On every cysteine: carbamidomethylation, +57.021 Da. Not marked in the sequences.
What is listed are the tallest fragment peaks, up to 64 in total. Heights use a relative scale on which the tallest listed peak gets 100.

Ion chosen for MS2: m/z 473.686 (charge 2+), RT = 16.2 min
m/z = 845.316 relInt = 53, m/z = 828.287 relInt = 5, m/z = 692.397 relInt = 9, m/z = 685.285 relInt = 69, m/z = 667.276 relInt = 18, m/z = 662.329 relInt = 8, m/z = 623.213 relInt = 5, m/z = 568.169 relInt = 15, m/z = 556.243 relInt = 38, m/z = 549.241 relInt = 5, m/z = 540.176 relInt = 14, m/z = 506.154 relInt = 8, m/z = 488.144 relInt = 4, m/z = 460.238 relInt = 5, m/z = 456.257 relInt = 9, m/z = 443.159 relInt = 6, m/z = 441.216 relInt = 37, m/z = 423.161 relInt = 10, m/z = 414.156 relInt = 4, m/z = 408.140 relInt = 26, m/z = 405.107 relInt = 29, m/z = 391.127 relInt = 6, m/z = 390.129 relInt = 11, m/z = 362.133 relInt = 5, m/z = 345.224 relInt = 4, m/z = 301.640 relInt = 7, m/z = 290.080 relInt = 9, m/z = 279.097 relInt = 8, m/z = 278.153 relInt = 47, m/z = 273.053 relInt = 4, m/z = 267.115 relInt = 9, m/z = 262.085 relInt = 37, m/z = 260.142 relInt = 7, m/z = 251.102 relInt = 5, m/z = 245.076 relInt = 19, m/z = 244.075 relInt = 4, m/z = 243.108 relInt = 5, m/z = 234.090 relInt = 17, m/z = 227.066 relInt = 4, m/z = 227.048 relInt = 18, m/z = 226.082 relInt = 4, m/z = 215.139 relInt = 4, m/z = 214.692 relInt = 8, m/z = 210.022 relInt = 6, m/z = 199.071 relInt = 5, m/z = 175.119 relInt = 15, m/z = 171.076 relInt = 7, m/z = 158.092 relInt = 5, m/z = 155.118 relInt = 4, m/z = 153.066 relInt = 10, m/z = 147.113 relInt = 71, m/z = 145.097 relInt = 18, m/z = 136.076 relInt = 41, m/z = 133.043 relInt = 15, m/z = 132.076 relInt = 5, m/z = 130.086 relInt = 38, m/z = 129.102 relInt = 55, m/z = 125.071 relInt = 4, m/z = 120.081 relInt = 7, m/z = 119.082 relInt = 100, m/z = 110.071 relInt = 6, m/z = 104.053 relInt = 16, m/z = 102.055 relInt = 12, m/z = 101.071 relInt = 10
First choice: TCEDYMK [99%]
Mods: only the fixed ones
Calculated mass: 945.3572 Da
Matched intensity: 69%
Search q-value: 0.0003
Order taken from the database: none
Ion assignments: {"imm. E": 102.06, "imm. M": 104.05, "y1-H2O": 129.10, "y1-NH3": 130.09, "imm. C(cam)": 133.04, "imm. Y": 136.08, "y1": 147.11, "int ED-H2O": 227.07, "a2": 234.09, "b2-H2O": 244.08, "int ED": 245.08, "int DY-CO": 251.10, "y2-H2O": 260.14, "b2": 262.09, "y2": 278.15, "int DY": 279.10, "int CE": 290.08, "int EDY-H2O": 390.13, "b3": 391.13, "int CED": 405.11, "int EDY": 408.14, "y6-H2O(2+)": 414.16, "y6(2+)": 423.16, "y3": 441.22, "b4-H2O": 488.14, "b4": 506.15, "y4": 556.24, "int CEDY": 568.17, "y5-H2O": 667.28, "y5": 685.29, "y6-NH3": 828.29, "y6": 845.32}

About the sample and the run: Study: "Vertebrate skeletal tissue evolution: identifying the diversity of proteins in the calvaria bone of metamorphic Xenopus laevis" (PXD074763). This one is from Xenopus laevis. Conditions of this sample: material: calvaria bone (frontoparietal); time: stage NF60 (metamorphic tadpole). The digest was prepared with trypsin. The spectra come from Q Exactive HF-X, and fragmentation was by HCD.